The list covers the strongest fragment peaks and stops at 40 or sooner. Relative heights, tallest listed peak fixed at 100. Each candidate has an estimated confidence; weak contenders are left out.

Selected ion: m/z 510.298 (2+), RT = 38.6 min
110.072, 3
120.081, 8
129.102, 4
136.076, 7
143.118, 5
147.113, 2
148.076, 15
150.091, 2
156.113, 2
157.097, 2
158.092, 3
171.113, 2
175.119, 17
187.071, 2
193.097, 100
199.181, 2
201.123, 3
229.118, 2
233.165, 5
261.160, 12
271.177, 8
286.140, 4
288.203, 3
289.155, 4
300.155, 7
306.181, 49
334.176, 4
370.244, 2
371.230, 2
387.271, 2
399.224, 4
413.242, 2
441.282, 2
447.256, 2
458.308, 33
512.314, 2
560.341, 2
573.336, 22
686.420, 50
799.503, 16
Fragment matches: 175.119: y_1 +R, 288.203: y_2 +L, 387.271: y_3 +V, 458.308: y_4 +A, 573.336: y_5 +D, 686.420: y_6 +I, 799.503: y_7 +L, 334.176: b_2 +(+57.02)-YL, 447.256: b_3 +I, 158.092: y_1-17, 271.177: y_2-17, 370.244: y_3-17, 441.282: y_4-17, 193.097: a_1, 306.181: a_2, 143.118: internal AV-28, 171.113: internal AV, 187.071: internal DA, 201.123: internal ID-28, 229.118: internal ID, 286.140: internal DAV, 300.155: internal IDA, 399.224: internal IDAV, 413.242: internal LIDA, 136.076: imm Y
Top hit: (+57.02)-YLIDAVLR (90%)
Monoisotopic mass: 1018.5811 Da; Share of listed intensity explained: 84%; Protein match: Type I-F CRISPR-associated protein Csy1 (A1355_18105, A0A177PE47); Order not shown by the fragments: none

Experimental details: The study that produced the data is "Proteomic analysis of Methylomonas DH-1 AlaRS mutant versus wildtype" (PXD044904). Taxon: Methylomonas sp. Experimental condition: strain: DH-1; material: cells; medium: nitrate mineral salts medium with 20% methane. The protease used was trypsin. MS2 spectra: HCD, acquired on Q Exactive Plus.